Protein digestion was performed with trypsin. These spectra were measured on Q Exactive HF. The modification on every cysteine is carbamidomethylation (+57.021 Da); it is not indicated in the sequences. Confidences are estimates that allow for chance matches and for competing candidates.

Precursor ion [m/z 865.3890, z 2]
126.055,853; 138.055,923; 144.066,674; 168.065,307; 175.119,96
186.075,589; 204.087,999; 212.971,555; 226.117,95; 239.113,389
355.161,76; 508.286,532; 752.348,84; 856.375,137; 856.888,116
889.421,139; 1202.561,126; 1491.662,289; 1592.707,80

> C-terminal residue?
Arginine, written R.

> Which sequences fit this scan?
HTGTMNAQHEDYGIR
Assignment confidence: 99%
Could also be: none close

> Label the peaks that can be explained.
508.286 y4; 239.113 b2; 1491.662 y13; 889.421 y7; 856.375 precursor-H2O++; 1202.561 y10; 175.119 y1; 752.348 y6; 1592.707 y14